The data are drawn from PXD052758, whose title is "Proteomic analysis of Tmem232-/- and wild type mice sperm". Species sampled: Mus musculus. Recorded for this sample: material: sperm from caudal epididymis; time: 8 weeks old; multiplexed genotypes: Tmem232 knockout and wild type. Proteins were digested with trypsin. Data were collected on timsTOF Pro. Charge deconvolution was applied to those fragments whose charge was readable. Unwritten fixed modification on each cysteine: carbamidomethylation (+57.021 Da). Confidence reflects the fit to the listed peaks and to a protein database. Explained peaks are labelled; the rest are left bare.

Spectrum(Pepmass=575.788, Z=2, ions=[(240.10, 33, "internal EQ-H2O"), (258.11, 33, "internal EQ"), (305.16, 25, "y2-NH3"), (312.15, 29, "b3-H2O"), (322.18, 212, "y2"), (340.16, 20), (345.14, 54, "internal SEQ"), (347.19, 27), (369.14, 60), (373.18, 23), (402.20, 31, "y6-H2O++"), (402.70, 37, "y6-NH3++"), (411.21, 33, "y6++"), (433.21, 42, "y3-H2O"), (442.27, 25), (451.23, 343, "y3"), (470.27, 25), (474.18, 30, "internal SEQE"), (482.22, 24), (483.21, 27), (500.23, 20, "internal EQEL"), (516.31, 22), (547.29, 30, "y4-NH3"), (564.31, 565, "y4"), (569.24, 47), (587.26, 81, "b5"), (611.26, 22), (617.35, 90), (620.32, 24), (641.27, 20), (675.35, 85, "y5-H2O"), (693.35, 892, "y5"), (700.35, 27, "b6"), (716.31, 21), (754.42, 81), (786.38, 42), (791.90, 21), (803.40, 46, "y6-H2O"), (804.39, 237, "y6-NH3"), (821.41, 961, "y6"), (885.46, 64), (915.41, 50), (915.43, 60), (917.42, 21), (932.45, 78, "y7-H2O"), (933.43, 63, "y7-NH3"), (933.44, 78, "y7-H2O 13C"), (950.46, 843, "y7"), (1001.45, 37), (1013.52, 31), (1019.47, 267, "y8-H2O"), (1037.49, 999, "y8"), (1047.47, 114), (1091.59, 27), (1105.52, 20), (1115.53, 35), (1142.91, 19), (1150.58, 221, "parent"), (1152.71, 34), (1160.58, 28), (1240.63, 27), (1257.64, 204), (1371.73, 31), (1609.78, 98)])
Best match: LSEQELEFR
P(correct): 99%
Formula: C50H79N13O18
Theoretical neutral mass: 1149.5666 Da
Protein match: MICOS complex subunit Mic60 (Immt, Q8CAQ8)
Protein's organism: Mus musculus
Precursor neutral mass: 1149.561 Da